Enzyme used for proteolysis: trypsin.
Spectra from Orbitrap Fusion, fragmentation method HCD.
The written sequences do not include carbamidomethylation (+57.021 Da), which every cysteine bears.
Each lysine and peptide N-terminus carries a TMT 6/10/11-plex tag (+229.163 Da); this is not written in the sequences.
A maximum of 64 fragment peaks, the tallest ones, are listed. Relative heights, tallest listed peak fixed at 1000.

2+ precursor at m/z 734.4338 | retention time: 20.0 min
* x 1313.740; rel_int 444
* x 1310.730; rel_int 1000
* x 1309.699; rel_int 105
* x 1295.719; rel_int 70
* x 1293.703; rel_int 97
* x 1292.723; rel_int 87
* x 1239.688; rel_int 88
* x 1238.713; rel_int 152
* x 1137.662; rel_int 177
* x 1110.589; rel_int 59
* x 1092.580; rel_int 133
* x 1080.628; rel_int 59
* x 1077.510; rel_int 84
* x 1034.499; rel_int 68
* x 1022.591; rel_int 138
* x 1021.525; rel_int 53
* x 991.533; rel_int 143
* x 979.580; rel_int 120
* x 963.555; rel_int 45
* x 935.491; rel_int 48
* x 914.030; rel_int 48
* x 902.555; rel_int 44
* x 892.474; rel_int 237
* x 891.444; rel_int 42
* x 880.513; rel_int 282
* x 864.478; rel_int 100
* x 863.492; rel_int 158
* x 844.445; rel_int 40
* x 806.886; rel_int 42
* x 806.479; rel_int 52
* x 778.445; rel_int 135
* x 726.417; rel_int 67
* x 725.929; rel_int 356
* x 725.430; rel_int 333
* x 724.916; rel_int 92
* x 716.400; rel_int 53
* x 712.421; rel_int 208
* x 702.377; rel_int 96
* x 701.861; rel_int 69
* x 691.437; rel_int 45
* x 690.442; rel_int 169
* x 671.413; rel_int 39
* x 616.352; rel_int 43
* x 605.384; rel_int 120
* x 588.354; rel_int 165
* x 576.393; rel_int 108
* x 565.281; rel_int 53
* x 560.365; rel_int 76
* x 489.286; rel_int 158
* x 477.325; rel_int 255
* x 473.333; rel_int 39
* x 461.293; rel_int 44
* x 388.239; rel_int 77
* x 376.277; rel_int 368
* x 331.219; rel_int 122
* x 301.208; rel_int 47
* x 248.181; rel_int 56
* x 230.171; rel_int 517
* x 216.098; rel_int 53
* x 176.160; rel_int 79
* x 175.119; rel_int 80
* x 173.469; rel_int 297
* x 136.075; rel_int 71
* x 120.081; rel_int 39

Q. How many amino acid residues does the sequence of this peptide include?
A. Length: 9 residues.

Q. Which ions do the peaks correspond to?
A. 376.277 = y1 +K, 477.325 = y2 +T, 576.393 = y3 +V, 690.442 = y4 +N, 880.513 = y5 +W(+3.99), 979.580 = y6 +V, 1080.628 = y7 +T, 1137.662 = y8 +G, 331.219 = b1 +T, 388.239 = b2 +G, 489.286 = b3 +T, 588.354 = b4 +V, 892.474 = b6 +W(+3.99)N, 991.533 = b7 +V, 1092.580 = b8 +T, 863.492 = y5-NH3, 461.293 = a3, 560.365 = a4, 864.478 = a6, 963.555 = a7, 725.430 = p-H2O++, 725.929 = p-NH3++, 230.171 = tag ion

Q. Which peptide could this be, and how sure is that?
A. TGTVW(+3.99)NVTK
Confidence in the match: 0.90

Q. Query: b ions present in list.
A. b1, b2, b3, b4, b6, b7 and b8.

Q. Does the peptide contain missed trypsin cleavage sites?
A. None.